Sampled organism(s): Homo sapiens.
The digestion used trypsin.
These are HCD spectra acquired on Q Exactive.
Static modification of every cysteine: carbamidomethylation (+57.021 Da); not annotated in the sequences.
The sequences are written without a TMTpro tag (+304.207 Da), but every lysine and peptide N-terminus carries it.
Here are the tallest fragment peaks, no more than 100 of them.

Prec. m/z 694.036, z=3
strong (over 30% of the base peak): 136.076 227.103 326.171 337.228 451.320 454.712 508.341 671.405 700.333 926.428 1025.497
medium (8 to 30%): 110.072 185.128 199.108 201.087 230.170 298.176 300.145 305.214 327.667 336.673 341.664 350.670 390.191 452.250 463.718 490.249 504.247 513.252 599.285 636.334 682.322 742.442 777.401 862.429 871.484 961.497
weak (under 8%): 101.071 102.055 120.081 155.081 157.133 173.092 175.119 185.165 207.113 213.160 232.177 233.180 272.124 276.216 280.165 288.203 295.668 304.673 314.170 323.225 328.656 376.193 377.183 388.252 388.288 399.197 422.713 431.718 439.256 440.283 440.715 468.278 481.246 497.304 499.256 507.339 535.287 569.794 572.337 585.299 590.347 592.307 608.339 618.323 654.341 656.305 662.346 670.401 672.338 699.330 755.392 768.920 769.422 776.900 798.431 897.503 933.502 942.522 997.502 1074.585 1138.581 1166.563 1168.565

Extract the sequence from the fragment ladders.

The precursor appears at m/z 694.036 with charge 3+; its neutral mass is 2079.086 Da.

Beginning at water plus a proton (19.018), read the y ions from the C-terminus:
y1 451.320: +432.302 = K(+304.21)
y2 508.341: +57.021 = G
y3 671.405: +163.064 = Y
y4 742.442: +71.037 = A
y5 871.484: +129.042 = E
y6 942.522: +71.038 = A
From the final y ion to the whole peptide (MH+): 1137.57 = unidentified residues

b ions read from the N-terminal end; the starting point is a proton (1.007):
b1 452.250: +451.243 = M(+15.99) with the terminal +304.21
b2 599.285: +147.035 = M(+15.99)
b3 700.333: +101.048 = T
b5 926.428: +226.095 = a gap consistent with E + P
b6 1025.497: +99.069 = V
b7 1138.581: +113.084 = L/I

Combined: M(ox)M(ox)T{226.095}VLAEAYGK. These steps give only the mass of each gap. Each L may be isoleucine.

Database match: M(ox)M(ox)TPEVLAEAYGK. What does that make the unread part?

226.095 = PE (calculated 226.095)
Peptide mass: 2079.088 Da (calculated).

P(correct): 99%
Peak identities:
* 451.320 = y1 +K
* 508.341 = y2 +G
* 671.405 = y3 +Y
* 742.442 = y4 +A
* 871.484 = y5 +E
* 942.522 = y6 +A
* 452.250 = b1 +M(ox)
* 599.285 = b2 +M(ox)
* 700.333 = b3 +T
* 926.428 = b5 +PE
* 1025.497 = b6 +V
* 1138.581 = b7 +L
* 535.287 = b2-CH4SO
* 636.334 = b3-CH4SO
* 682.322 = b3-H2O
* 862.429 = b5-CH4SO
* 961.497 = b6-CH4SO
* 1074.585 = b7-CH4SO
* 672.338 = a3
* 997.502 = a6
* 272.124 = AEA internal
* 314.170 = LAE internal
* 326.171 = PEV internal
* 439.256 = PEVL internal
* 102.055 = imm. E
* 136.076 = imm. Y
* 305.214 = whole tag